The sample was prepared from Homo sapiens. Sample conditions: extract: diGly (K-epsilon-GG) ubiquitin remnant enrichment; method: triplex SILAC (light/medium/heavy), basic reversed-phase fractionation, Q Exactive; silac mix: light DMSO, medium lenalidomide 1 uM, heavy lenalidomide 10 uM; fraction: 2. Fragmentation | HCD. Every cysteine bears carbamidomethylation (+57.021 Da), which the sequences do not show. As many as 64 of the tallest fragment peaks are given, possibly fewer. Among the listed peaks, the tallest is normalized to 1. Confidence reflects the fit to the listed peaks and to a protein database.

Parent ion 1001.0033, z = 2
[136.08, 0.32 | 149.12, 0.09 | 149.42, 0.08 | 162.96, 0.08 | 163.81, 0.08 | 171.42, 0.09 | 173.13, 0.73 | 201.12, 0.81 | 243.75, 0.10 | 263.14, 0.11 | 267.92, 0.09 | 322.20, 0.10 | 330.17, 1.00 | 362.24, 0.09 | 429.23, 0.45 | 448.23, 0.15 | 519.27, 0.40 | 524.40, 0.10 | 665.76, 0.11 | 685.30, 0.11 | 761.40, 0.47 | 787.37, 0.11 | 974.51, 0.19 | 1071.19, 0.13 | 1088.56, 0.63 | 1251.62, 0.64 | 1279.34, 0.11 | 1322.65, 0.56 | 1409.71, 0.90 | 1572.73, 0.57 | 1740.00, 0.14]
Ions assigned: y6 at 761.40 | y8 at 974.51 | y9 at 1088.56 | y10 at 1251.62 | y11 at 1322.65 | y12 at 1409.71 | y13 at 1572.73 | b2 at 201.12 | b3 at 330.17 | b4 at 429.23 | a2 at 173.13 | int(VY) at 263.14 | imm(Y) at 136.08
Peptide call: SIEVYSAYNNVKACLRN (secure)
Intensity explained: 77%; Neutral mass: 1999.992 Da